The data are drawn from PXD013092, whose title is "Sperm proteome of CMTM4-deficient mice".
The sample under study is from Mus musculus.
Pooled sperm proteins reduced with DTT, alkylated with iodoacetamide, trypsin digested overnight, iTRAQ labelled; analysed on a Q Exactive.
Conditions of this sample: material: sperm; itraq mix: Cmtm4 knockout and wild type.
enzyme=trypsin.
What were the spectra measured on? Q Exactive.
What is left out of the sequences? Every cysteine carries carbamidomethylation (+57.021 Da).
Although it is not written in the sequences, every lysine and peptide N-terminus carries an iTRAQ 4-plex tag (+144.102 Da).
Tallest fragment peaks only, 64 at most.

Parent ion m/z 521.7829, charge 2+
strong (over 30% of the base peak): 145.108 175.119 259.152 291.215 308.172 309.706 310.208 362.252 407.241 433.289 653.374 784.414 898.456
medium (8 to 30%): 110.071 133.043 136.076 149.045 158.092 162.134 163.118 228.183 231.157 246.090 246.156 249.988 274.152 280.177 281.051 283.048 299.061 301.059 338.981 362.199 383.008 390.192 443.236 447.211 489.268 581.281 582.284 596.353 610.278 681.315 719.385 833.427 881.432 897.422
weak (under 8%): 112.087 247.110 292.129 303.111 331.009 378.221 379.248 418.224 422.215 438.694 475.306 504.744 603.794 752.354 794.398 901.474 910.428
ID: NMGYAAK (0.99)
Mods: only the fixed ones
Precursor mass error: -0.8 ppm
Explained intensity: 45%
Cleavages seen: 6 of 6
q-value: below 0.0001
Measured neutral mass: 1041.551 Da
Order not fixed by the main ion series: none
Peak labels: {"291.215": "y1", "145.108": "whole tag", "362.252": "y2", "653.374": "y5", "433.289": "y3", "259.152": "b1", "784.414": "y6", "596.353": "y4", "610.278": "b4", "582.284": "a4", "136.076": "immonium Y", "447.211": "b3", "231.157": "a1", "681.315": "b5", "390.192": "b2", "362.199": "a2", "292.129": "int(GYA)", "752.354": "b6"}